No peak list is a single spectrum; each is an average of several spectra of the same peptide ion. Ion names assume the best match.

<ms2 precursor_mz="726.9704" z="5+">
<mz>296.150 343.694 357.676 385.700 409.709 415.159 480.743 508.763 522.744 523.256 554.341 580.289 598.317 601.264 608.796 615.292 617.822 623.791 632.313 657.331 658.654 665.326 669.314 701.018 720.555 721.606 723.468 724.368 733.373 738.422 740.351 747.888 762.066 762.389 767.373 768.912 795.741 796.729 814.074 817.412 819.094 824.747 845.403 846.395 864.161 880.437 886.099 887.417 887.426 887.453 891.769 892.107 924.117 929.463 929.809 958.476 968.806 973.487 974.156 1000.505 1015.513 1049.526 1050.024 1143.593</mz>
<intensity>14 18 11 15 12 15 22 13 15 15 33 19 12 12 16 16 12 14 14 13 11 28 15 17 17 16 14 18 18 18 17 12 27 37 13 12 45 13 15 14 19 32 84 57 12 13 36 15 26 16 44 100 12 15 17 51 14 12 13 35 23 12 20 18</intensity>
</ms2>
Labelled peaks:
892.107 → y23+++ iso1
845.403 → b7
846.395 → b7 iso1
958.476 → b8
795.741 → y20+++
891.769 → y23+++
762.389 → y19+++ iso1
554.341 → b5
824.747 → y21+++
665.326 → b12-H2O++
762.066 → y19+++
887.426 → y7
1015.513 → y8
1050.024 → y17++ iso1
580.289 → b10++
929.809 → y24+++ iso1
740.351 → y6
615.292 → b11-NH3++
523.256 → b9++
929.463 → y24+++
817.412 → a7
623.791 → b11++
767.373 → b14++
1049.526 → y17++
768.912 → y12++
357.676 → b6++
Suggested sequence: VQRAVC[+57.0215]MISNSTSVVEVFSRIDHKFDLMYAK
Confidence in the match: 90%
Could also be: none in contention
Mods: carbamidomethylation on C6
Chemical formula: C159H256N44O47S3
Monoisotopic mass: 3629.8157 Da
Explained intensity: 57%
Bond coverage: 13 of 30
Order not shown by the fragments: V1-V5, S13-V14, V15-S19, R20-H23, D26-K31

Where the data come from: Derived from Zea mays. Fragmentation method: CID.